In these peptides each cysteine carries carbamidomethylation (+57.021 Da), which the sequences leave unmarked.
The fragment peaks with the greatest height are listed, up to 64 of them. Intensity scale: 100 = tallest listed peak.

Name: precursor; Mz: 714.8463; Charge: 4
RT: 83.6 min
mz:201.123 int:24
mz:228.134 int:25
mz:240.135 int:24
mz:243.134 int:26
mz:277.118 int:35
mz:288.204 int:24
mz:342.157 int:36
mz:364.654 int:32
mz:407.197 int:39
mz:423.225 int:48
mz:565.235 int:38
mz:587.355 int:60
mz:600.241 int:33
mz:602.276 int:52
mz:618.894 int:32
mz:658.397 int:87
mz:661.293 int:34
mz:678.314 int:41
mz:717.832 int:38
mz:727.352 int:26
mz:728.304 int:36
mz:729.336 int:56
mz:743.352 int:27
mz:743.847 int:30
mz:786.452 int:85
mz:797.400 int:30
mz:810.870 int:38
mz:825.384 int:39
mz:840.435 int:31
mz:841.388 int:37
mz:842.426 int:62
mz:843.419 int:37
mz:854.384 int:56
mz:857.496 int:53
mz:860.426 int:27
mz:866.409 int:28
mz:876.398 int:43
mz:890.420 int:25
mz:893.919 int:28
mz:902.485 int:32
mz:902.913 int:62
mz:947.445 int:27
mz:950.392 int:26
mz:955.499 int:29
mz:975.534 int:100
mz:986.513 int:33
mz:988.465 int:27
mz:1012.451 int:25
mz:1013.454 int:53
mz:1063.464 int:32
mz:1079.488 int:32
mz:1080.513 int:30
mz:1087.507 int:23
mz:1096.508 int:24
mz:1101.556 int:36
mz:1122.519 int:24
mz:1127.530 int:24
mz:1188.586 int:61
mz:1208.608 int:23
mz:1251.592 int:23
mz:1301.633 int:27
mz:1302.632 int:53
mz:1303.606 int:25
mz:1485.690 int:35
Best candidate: YPDSHQLFVGNLPHDIDENELKEF (prob. 0.90)
Formula: C129H186N32O42
Precursor error: +5.5 ppm
Bonds covered: 8 of 23
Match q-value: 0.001
Protein match: Ras GTPase-activating protein-binding protein 2 (G3BP2, Q9UN86)
Location: 327-350
Specificity: one end was not made by the enzyme
Residues whose order the peaks leave open: Y1-H5, V9-L12, P13-H14, D15-N19, E20-L21, K22-F24
Peaks accounted for:
1188.586	y20-H2O²⁺
423.225	y3
565.235	int. PDSHQ
841.388	b7
728.304	b6
277.118	y2-H2O
1485.690	y12
600.241	b5
364.654	b6²⁺
743.847	y12²⁺ isotope
988.465	b8
743.352	y12²⁺
890.420	y7-H2O
1127.530	b10-NH3
1096.508	b19²⁺
1251.592	y10

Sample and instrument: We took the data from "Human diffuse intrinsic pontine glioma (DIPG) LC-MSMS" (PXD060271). organism=Homo sapiens. The enzyme used for digestion was trypsin. Tandem mass spectra were obtained on Q Exactive HF by means of HCD fragmentation.